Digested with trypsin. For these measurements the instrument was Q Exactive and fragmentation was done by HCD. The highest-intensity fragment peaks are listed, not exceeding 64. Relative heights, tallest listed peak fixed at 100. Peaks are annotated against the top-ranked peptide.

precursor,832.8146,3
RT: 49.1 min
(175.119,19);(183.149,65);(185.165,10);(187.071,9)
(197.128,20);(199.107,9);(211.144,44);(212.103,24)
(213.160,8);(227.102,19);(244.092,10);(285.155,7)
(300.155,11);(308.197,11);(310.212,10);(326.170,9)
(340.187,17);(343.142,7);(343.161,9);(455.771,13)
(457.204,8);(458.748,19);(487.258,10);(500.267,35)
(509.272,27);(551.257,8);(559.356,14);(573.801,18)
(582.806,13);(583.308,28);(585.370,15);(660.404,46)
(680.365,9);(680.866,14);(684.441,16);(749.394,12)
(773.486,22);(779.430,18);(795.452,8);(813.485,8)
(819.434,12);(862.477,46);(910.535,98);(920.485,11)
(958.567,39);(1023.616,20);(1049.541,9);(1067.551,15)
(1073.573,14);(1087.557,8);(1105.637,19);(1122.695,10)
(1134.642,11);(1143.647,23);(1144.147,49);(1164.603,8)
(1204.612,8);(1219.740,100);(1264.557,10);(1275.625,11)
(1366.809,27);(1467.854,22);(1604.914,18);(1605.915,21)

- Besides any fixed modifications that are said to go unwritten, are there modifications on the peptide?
  The answer is no.

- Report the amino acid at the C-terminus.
  Arginine, written R.

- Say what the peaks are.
  175.119,y1 +R
585.370,y5
684.441,y6 +V
813.485,y7 +E
910.535,y8 +P
455.771,y8++
1023.616,y9 +L
1122.695,y10 +V
1219.740,y11 +P
1366.809,y12 +F
1467.854,y13 +T
1604.914,y14 +H
1143.647,y21++
211.144,b2 +LP
308.197,b3 +P
1134.642,y21-H2O++
183.149,a2
185.165,internal VL-CO
197.128,internal PV
199.107,internal TP
213.160,internal VL
227.102,internal PE
310.212,internal PVL
326.170,internal PEV
340.187,internal PLE
583.308,internal PLETAA
1144.147,y21++ isotope
1605.915,y14 isotope

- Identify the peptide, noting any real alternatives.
  1) LPPLETAAVHTFPVLPEVVLTPR: very high

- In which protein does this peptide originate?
  Arginine decarboxylase (COPRO5265_0657, B5Y8A8, Coprothermobacter proteolyticus), residues 390 to 412.

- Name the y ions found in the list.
  y1, y5, y6, y7, y8, y9, y10, y11, y12, y13, y14 and y21.